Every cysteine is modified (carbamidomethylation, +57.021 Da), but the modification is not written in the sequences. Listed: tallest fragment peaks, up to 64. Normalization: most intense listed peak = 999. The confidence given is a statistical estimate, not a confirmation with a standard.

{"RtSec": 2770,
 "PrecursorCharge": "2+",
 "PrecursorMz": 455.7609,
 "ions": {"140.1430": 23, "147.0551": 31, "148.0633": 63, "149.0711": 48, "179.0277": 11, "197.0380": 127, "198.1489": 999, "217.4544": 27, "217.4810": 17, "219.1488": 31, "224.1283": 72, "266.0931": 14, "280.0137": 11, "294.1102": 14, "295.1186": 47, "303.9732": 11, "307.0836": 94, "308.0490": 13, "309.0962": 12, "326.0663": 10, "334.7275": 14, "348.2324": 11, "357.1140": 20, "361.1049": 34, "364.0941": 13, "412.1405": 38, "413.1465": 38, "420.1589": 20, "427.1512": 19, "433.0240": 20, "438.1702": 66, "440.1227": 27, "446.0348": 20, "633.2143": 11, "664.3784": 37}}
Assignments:
y5 664.38
a2 219.15
Candidate peptides:
1. FVDVFRK | 60%
2. anything else | 40%

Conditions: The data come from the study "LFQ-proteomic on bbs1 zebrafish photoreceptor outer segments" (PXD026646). Sample organism: Danio rerio. The sample: material: photoreceptor outer segments (retina); genotype: wild type sibling; time: adult, 5 months; extract: sucrose gradient enriched outer segments. Protease used: trypsin. Fragmentation was carried out by HCD, with Q Exactive HF as the instrument.